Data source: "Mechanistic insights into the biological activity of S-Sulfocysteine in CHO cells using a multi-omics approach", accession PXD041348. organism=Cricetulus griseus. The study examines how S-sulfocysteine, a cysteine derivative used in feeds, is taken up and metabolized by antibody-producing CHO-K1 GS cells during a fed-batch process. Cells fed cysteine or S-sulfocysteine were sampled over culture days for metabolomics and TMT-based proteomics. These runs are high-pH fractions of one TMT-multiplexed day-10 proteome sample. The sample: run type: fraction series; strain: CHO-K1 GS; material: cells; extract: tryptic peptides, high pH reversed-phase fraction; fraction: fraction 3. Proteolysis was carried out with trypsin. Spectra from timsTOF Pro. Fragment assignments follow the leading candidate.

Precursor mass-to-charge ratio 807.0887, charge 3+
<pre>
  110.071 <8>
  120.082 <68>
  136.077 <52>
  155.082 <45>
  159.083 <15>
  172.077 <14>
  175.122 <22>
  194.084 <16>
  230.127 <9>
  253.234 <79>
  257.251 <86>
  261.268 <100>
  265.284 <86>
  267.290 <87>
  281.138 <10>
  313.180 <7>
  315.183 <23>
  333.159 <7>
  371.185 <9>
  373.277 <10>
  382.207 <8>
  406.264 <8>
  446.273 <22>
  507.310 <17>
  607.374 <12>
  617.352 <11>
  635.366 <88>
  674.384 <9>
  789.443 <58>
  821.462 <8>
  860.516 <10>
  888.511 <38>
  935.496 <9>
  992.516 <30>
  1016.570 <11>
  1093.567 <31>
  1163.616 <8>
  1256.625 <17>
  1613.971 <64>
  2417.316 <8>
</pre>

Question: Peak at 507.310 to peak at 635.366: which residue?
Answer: Peak-to-peak difference 128.056; matches glutamine (Q), residue mass 128.059.

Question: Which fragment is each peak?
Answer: 120.082 (imm F), 136.077 (imm Y), 155.082 (internal PG), 175.122 (y1), 382.207 (internal QPGV), 406.264 (b1), 446.273 (y4), 507.310 (b2), 607.374 (a3), 617.352 (b3-H2O), 635.366 (b3), 674.384 (y6), 789.443 (b5), 860.516 (a6), 888.511 (b6), 935.496 (y8), 992.516 (y9), 1016.570 (b7), 1093.567 (y10), 1256.625 (y11)

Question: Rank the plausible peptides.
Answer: (tmtpro)-TTQPGVQFYTGNFLDGTLR
P(correct): 0.99
Not ruled out: none

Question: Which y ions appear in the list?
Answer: y1, y4, y6, y8, y9, y10 and y11.